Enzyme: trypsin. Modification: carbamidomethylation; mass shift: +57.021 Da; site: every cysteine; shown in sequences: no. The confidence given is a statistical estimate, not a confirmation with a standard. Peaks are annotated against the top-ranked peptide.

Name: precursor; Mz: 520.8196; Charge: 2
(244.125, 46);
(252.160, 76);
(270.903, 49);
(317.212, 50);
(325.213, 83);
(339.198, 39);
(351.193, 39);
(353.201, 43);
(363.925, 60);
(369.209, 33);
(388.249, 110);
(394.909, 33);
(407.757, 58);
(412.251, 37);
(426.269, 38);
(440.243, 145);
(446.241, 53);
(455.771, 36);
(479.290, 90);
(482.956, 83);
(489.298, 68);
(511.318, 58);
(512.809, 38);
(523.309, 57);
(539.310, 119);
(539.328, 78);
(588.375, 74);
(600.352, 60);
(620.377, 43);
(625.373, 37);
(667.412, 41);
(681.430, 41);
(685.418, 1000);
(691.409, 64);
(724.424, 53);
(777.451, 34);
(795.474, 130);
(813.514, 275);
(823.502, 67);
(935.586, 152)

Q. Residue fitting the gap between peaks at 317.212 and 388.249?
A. With a residue mass of 71.037, alanine (A) matches the gap of 71.037.

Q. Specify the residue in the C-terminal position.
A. Lysine, written K.

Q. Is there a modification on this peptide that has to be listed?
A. No, there is none to report.

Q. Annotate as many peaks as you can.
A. y3 +AVK at 317.21, y4 +A at 388.25, y5 +T at 489.30, y6 +V at 588.38, y7 +P at 685.42, y8 +K at 813.51, b7 at 724.42, b8 +A at 795.47, y7-H2O at 667.41, b3-NH3 at 339.20, b8-H2O at 777.45, internal TAA at 244.13, internal PVTA at 369.21, internal KPVT at 426.27, internal PVTAA at 440.24, internal PVTAAV at 539.31

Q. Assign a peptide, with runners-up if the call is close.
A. NIKPVTAAVK (prob. 99%)